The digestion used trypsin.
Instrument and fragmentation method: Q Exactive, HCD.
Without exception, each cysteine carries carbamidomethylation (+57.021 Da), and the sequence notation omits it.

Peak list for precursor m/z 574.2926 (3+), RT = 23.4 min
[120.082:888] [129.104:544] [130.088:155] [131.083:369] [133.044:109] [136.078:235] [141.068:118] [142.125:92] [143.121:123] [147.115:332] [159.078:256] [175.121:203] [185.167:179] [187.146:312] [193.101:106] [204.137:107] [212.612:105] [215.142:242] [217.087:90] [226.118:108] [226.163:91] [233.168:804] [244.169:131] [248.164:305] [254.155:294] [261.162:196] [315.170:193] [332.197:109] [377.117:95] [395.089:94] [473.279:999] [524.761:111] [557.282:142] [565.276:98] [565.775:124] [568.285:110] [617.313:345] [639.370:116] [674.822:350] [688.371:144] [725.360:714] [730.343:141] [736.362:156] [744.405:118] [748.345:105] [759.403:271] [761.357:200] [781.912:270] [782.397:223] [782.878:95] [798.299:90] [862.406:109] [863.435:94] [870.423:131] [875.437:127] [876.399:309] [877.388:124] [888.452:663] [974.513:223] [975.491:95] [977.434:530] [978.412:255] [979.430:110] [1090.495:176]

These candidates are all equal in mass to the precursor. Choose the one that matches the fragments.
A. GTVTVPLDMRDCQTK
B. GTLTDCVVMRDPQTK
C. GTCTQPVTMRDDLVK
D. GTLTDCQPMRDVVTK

GTLTDCVVMRDPQTK, listed as B. How many b and y ions does each candidate match? 3 for A, 10 for B, 2 for C and 5 for D.

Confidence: 99%
Peak labels: 129.104 (y1-H2O+) | 130.088 (y1-NH3+) | 131.083 (a2+) | 133.044 (C(cam) immonium) | 141.068 (b2-H2O+) | 147.115 (y1+) | 159.078 (b2+) | 244.169 (a3+) | 248.164 (y2+) | 254.155 (b3-H2O+) | 377.117 (internal TDC) | 473.279 (y4+) | 568.285 (parent-H2O+++) | 617.313 (y10++) | 674.822 (y11++) | 725.360 (y12++) | 744.405 (y6+) | 875.437 (y7+) | 974.513 (y8+) | 977.434 (b9+)